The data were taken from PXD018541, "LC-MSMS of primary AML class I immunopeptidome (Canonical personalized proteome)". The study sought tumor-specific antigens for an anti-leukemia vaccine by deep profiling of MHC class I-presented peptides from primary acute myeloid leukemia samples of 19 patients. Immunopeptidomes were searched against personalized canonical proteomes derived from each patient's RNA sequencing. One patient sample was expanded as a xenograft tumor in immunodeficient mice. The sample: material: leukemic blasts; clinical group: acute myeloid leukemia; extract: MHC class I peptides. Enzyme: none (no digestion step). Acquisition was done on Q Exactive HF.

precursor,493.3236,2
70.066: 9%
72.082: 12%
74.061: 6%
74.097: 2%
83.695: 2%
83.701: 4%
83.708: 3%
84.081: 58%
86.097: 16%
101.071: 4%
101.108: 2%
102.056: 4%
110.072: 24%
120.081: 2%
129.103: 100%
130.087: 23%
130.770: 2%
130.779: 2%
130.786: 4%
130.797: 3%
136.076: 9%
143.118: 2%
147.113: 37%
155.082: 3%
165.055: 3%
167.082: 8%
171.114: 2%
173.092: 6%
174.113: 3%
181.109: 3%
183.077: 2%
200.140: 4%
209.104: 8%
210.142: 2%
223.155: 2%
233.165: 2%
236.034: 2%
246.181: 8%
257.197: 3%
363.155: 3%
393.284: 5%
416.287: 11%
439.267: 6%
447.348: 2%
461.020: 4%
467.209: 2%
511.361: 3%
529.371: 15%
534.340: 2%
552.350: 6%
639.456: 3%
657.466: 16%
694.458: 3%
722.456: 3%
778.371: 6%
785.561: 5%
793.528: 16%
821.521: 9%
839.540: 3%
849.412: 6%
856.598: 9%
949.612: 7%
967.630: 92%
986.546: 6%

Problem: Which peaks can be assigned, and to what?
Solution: 72.082 [imm(V)]; 84.081 [imm(K-NH3)]; 86.097 [imm(L/I)]; 101.108 [imm(K)]; 102.056 [a1]; 129.103 [y1-H2O]; 130.087 [y1-NH3]; 147.113 [y1]; 173.092 [a2]; 183.077 [b2-H2O]; 246.181 [y2]; 393.284 [y7++]; 416.287 [y4]; 439.267 [b4-H2O]; 529.371 [y5]; 552.350 [b5-H2O]; 657.466 [y6]; 722.456 [b7-H2O]; 785.561 [y7]; 821.521 [b8-H2O]; 839.540 [b8]; 856.598 [y8]

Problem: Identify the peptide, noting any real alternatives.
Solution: EAKKIGLVK - 99%